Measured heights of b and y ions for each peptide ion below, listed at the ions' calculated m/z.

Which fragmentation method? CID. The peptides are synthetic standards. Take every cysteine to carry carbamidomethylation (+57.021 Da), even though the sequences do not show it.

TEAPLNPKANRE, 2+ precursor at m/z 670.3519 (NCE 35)
* 231.098;4.0 b_2
* 302.135;3.0 b_3
* 399.187;1.0 b_4
* 414.720;5.0 y_7++
* 418.204;3.0 y_3
* 471.262;2.0 y_8++
* 489.242;8.0 y_4
* 512.271;3.0 b_5
* 519.788;80.0 y_9++
* 555.307;100.0 y_10++
* 596.825;8.0 b_11++
* 617.337;3.0 y_5
* 619.828;3.0 y_11++
* 626.314;8.0 b_6
* 714.389;43.0 y_6
* 828.432;14.0 y_7
* 922.499;1.0 b_9
* 941.516;4.0 y_8
* 1038.569;17.0 y_9
* 1109.606;5.0 y_10

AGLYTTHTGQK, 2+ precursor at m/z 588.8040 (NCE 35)
* 242.150;30.0 b_3
* 275.171;2.0 y_2
* 332.193;13.0 y_3
* 336.177;2.0 y_6++
* 372.687;1.0 b_7++
* 386.701;4.0 y_7++
* 405.213;6.0 b_4
* 433.241;30.0 y_4
* 451.722;3.0 b_9++
* 468.233;58.0 y_8++
* 506.261;8.0 b_5
* 515.751;16.0 b_10++
* 524.775;42.0 y_9++
* 553.285;33.0 y_10++
* 570.299;71.0 y_5
* 607.309;2.0 b_6
* 671.347;48.0 y_6
* 744.367;23.0 b_7
* 772.395;100.0 y_7
* 845.415;15.0 b_8
* 902.437;6.0 b_9
* 935.458;77.0 y_8
* 1030.495;24.0 b_10
* 1048.542;8.0 y_9

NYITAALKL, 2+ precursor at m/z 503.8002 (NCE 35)
* 260.197;21.0 y_2
* 278.114;39.0 b_2
* 373.281;5.0 y_3
* 391.198;34.0 b_3
* 438.253;98.0 b_8++
* 444.318;6.0 y_4
* 446.779;6.0 y_8++
* 492.245;6.0 b_4
* 515.355;9.0 y_5
* 563.282;3.0 b_5
* 616.403;46.0 y_6
* 634.320;8.0 b_6
* 729.487;100.0 y_7
* 747.404;46.0 b_7
* 875.499;27.0 b_8

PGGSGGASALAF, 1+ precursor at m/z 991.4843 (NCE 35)
* 299.135;2.3 b_4
* 350.207;1.1 y_3
* 413.178;5.7 b_6
* 421.245;2.3 y_4
* 484.215;16.1 b_7
* 508.277;1.1 y_5
* 571.247;12.6 b_8
* 579.314;4.6 y_6
* 636.335;5.7 y_7
* 642.284;24.1 b_9
* 693.357;13.8 y_8
* 755.368;79.3 b_10
* 780.389;5.7 y_9
* 826.405;100.0 b_11
* 837.410;8.0 y_10
* 894.432;4.6 y_11

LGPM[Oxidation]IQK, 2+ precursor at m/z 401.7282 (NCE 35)
* 147.113;7.0 y_1
* 171.113;8.0 b_2
* 275.171;2.0 y_2
* 316.675;100.0 y_5++
* 345.186;13.0 y_6++
* 388.255;3.0 y_3
* 415.201;3.0 b_4
* 528.285;5.0 b_5
* 535.291;2.0 y_4
* 632.344;30.0 y_5
* 656.344;15.0 b_6
* 689.365;23.0 y_6

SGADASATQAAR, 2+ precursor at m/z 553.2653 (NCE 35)
* 175.119;5.0 y_1
* 216.098;6.0 b_3
* 246.156;10.0 y_2
* 317.193;21.0 y_3
* 331.125;17.0 b_4
* 388.206;1.0 y_8++
* 402.162;36.0 b_5
* 445.252;25.0 y_4
* 481.239;12.0 y_10++
* 489.194;17.0 b_6
* 509.749;8.0 y_11++
* 546.299;32.0 y_5
* 560.231;3.0 b_7
* 617.337;50.0 y_6
* 661.279;8.0 b_8
* 704.369;100.0 y_7
* 775.406;35.0 y_8
* 789.337;10.0 b_9
* 860.374;8.0 b_10
* 890.433;20.0 y_9
* 931.412;13.0 b_11
* 961.470;1.0 y_10

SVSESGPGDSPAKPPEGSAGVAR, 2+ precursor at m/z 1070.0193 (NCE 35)
* 617.337;10.0 y_7
* 618.838;3.0 y_13++
* 662.354;2.0 y_14++
* 746.379;1.0 y_8
* 796.905;3.0 y_17++
* 816.337;9.0 b_9
* 825.416;4.0 y_18++
* 843.432;5.0 y_9
* 868.932;9.0 y_19++
* 903.369;4.0 b_10
* 940.485;100.0 y_10
* 976.969;6.0 y_21++
* 1026.503;2.0 y_22++
* 1139.617;2.0 y_12
* 1199.554;6.0 b_13
* 1236.670;11.0 y_13
* 1323.702;37.0 y_14
* 1438.729;1.0 y_15
* 1522.702;3.0 b_16

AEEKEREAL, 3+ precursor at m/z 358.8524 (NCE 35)
* 132.102;5.0 y_1
* 201.087;18.0 b_2
* 203.139;1.0 y_2
* 330.130;2.0 b_3
* 372.188;3.0 b_6++
* 373.214;4.0 y_6++
* 436.709;3.0 b_7++
* 437.735;100.0 y_7++
* 458.225;4.0 b_4
* 472.228;37.0 b_8++
* 502.256;24.0 y_8++
* 743.368;3.0 b_6

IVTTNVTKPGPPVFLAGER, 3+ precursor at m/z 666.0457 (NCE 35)
* 213.160;7.3 b_2
* 314.207;3.6 b_3
* 361.183;3.6 y_3
* 432.220;3.6 y_4
* 493.277;10.9 y_9++
* 529.298;7.3 b_5
* 545.304;3.6 y_5
* 570.314;30.9 y_11++
* 628.366;18.2 b_6
* 634.362;9.1 y_12++
* 684.885;60.0 y_13++
* 692.373;5.5 y_6
* 729.414;3.6 b_7
* 734.420;54.5 y_14++
* 791.441;30.9 y_7
* 841.965;21.8 y_16++
* 857.509;14.6 b_8
* 888.494;5.5 y_8
* 892.489;100.0 y_17++
* 942.023;7.3 y_18++
* 1139.621;7.3 y_11

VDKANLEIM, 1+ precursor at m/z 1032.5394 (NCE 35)
* 414.235;1.0 b_4
* 528.278;4.0 b_5
* 619.312;1.0 y_5
* 641.362;25.0 b_6
* 770.404;41.0 b_7
* 818.444;12.0 y_7
* 883.488;100.0 b_8
* 933.471;2.0 y_8

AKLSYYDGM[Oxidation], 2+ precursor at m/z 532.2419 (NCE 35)
* 166.053;5.0 y_1
* 200.139;22.0 b_2
* 200.631;4.0 b_4++
* 223.075;21.0 y_2
* 313.223;10.0 b_3
* 338.102;35.0 y_3
* 400.255;34.0 b_4
* 496.723;13.0 y_8++
* 501.165;100.0 y_4
* 563.319;82.0 b_5
* 664.228;49.0 y_5
* 726.382;70.0 b_6
* 751.260;31.0 y_6
* 841.409;42.0 b_7
* 864.344;61.0 y_7
* 898.430;19.0 b_8

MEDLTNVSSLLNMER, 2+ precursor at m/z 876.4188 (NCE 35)
* 304.162;3.0 y_2
* 376.117;8.0 b_3
* 435.202;6.0 y_3
* 489.201;3.0 b_4
* 549.245;32.0 y_4
* 590.249;5.0 b_5
* 632.322;2.0 y_11++
* 662.329;28.0 y_5
* 688.864;4.0 y_12++
* 704.292;5.0 b_6
* 746.377;12.0 y_13++
* 775.413;18.0 y_6
* 803.360;35.0 b_7
* 810.898;4.0 y_14++
* 862.445;23.0 y_7
* 890.392;6.0 b_8
* 949.477;100.0 y_8
* 977.424;5.0 b_9
* 1048.546;18.0 y_9
* 1090.509;10.0 b_10
* 1162.589;26.0 y_10
* 1203.593;12.0 b_11
* 1263.636;21.0 y_11
* 1317.635;4.0 b_12
* 1376.720;3.0 y_12
* 1448.676;4.0 b_13
* 1491.747;4.0 y_13
* 1577.719;4.0 b_14